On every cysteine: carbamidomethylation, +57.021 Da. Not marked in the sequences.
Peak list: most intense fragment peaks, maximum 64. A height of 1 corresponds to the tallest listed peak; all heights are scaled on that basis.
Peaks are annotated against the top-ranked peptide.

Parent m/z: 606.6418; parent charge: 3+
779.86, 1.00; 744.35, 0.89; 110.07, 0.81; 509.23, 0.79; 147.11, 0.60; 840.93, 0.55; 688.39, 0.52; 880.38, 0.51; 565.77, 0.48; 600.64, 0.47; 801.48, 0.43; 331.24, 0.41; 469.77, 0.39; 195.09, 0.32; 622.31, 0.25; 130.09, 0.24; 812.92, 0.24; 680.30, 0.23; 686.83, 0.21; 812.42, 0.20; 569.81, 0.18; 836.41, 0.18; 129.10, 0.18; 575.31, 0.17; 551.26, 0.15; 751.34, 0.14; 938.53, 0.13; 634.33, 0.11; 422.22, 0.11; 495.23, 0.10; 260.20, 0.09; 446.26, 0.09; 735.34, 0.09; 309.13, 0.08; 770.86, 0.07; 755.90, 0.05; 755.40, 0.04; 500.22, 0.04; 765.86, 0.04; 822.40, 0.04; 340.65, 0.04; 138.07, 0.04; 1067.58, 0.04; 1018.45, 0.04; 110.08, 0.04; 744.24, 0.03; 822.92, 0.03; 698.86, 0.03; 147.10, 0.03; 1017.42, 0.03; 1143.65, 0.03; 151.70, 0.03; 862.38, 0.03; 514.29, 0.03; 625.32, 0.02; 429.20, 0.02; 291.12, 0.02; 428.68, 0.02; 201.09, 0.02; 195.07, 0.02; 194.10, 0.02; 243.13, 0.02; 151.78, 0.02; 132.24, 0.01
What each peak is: 147.11 = y1 +K, 260.20 = y2 +I, 331.24 = y3 +A, 446.26 = y4 +D, 575.31 = y5 +Q(deam), 688.39 = y6 +L, 801.48 = y7 +L, 938.53 = y8 +H, 469.77 = y8 2+, 1067.58 = y9 +E, 569.81 = y10 2+ +A, 634.33 = y11 2+ +E, 698.86 = y12 2+ +E, 755.40 = y13 2+ +L, 812.42 = y14 2+ +N, 840.93 = y15 2+ +G, 195.09 = b2 +HG, 309.13 = b3 +N, 422.22 = b4 +L, 551.26 = b5 +E, 680.30 = b6 +E, 340.65 = b6 2+, 751.34 = b7 +A, 880.38 = b8 +E, 509.23 = b9 2+ +H, 565.77 = b10 2+ +L, 622.31 = b11 2+ +L, 686.83 = b12 2+ +Q(deam), 744.35 = b13 2+ +D, 779.86 = b14 2+ +A, 836.41 = b15 2+ +I, 129.10 = y1-H2O, 130.09 = y1-NH3, 625.32 = y11-H2O 2+, 291.12 = b3-H2O, 862.38 = b8-H2O, 500.22 = b9-H2O 2+, 735.34 = b13-H2O 2+, 770.86 = b14-H2O 2+, 600.64 = prec-H2O 3+, 201.09 = int. EA, 243.13 = int. LE, 429.20 = int. LQ(deam)DA, 110.07 = H immonium, 755.90 = y13 2+ M+1, 812.92 = y14 2+ M+1
Top candidate: HGNLEEAEHLLQ(deam)DAIK (firm)
PTMs: deamidation on Q12; Formula: C78H124N22O28; Explained intensity: 95%; Organism: Homo sapiens; Residues whose order the peaks leave open: none

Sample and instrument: Taxon: Homo sapiens. The protease here was trypsin. Fragmentation used: HCD.